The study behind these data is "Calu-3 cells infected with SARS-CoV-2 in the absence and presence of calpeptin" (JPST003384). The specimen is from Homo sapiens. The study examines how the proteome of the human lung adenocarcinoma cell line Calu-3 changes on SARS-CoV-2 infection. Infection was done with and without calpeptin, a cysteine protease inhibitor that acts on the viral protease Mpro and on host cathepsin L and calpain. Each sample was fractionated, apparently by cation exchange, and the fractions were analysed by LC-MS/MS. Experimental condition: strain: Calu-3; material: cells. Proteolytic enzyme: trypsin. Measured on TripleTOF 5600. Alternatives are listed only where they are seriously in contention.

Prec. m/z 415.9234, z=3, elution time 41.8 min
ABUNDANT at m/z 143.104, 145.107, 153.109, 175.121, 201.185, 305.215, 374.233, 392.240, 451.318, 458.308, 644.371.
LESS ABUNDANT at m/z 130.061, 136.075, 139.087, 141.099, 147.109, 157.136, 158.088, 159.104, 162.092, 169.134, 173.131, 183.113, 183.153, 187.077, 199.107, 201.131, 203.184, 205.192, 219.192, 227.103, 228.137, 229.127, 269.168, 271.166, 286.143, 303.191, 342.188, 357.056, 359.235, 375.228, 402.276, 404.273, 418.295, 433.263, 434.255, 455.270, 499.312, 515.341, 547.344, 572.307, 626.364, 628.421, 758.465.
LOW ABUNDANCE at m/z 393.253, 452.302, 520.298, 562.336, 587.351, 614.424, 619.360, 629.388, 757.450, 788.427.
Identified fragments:
* 175.121 = y1
* 305.215 = whole tag
* 359.235 = y3
* 392.240 = b1
* 458.308 = y4
* 587.351 = y5
* 626.364 = y6-H2O
* 644.371 = y6
* 757.450 = y7
ID: [iTRAQ8plex]-SPLGEVAIR (fairly confident)
Mods: an iTRAQ 8-plex tag on the N-terminus | Molecular formula: C48[13C]7H96N15[15N]O16 | Precursor error: +7.1 ppm | Explained intensity: 24% | Bond coverage: 7 of 8 | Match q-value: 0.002 | Protein match: Copine-3 (CPNE3, O75131) | Position in protein: 476-484 | Species: Homo sapiens